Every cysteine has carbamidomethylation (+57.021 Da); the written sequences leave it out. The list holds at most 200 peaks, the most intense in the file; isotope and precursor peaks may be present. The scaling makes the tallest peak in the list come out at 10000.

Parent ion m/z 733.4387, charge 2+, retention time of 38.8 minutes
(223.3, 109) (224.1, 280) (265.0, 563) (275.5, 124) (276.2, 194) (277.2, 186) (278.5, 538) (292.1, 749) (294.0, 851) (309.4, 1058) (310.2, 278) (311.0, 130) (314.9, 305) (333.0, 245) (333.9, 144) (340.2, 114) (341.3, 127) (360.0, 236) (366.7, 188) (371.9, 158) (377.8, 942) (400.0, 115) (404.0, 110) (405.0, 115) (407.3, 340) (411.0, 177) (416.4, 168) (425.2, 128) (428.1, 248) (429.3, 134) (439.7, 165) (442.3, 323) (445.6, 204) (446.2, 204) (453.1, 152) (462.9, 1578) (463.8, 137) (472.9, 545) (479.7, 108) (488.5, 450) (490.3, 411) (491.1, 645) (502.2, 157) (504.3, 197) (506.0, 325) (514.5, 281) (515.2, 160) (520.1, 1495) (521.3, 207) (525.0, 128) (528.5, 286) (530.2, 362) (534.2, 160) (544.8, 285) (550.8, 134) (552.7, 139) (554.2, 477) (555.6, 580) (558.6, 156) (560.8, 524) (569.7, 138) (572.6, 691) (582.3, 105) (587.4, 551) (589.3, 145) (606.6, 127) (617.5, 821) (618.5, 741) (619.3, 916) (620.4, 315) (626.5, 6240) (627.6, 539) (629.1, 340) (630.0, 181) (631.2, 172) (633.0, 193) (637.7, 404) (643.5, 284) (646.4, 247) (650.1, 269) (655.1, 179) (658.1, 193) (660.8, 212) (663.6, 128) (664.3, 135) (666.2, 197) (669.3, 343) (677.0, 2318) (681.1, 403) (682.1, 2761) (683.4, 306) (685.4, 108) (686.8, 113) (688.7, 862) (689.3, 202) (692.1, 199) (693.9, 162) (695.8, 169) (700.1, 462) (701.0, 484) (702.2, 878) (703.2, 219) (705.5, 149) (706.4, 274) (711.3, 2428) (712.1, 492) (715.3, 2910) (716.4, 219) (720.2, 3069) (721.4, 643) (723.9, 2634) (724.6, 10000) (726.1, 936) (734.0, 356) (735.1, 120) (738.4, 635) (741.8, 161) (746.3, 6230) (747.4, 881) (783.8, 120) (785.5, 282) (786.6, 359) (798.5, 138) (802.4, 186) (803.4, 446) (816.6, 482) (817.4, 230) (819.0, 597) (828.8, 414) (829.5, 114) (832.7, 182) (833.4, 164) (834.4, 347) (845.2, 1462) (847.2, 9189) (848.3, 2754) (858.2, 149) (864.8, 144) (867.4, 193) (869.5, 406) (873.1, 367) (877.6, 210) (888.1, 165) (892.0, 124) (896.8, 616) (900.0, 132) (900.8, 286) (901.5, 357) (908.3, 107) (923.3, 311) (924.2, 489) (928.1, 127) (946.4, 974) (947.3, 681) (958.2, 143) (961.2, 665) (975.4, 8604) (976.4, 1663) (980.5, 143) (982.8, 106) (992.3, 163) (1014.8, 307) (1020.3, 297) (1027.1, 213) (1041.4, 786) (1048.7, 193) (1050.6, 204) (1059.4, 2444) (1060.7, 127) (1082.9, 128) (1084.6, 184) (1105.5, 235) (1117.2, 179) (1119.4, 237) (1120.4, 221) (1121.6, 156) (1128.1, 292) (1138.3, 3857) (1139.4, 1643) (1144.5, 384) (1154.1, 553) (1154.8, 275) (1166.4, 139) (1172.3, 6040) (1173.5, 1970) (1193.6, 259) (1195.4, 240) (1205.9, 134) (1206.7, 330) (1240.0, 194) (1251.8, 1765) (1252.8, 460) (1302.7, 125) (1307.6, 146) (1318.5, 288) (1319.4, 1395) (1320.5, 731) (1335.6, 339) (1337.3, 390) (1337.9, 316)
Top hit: LTLYKTPELIFK, secure
Formula: C72H116N14O18; Calculated monoisotopic mass: 1464.8592 Da; Backbone bonds with an ion: 10 of 11; Source protein: Ribosome-binding factor A (rbfA, A0A2T5IK95); Position in protein: 83-94; Observed mass: 1464.863 Da
Peaks accounted for: 294.0 [y2+]; 520.1 [y4+]; 746.3 [y6+]; 847.2 [y7+]; 975.4 [y8+]; 1138.3 [y9+]; 1251.8 [y10+]; 626.5 [y10++]; 677.0 [y11++]; 491.1 [b4+]; 619.3 [b5+]; 720.2 [b6+]; 946.4 [b8+]; 1059.4 [b9+]; 1172.3 [b10+]; 1319.4 [b11+]; 1335.6 [y11-NH3+]; 702.2 [b6-H2O+]; 1041.4 [b9-H2O+]; 462.9 [a4+]; 724.6 [p-H2O++]; 521.3 [y4+ isotope]; 620.4 [b5+ isotope]; 721.4 [b6+ isotope]; 747.4 [y6+ isotope]; 848.3 [y7+ isotope]; 947.3 [b8+ isotope]; 976.4 [y8+ isotope]; 1139.4 [y9+ isotope]; 1173.5 [b10+ isotope]; 1252.8 [y10+ isotope]; 1320.5 [b11+ isotope]

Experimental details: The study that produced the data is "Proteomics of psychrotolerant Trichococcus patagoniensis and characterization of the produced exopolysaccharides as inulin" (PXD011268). The sample was sourced from Trichococcus patagoniensis. Sample details: strain: DSM 18806T; material: cells; treatment: growth at 0 °C; extract: French press lysate, in-gel tryptic digest; fraction: gel slice d. Proteins were digested with trypsin. Fragmentation by CID; spectra measured on LTQ Orbitrap. Fragment masses are of low resolution, good to about 0.5 m/z.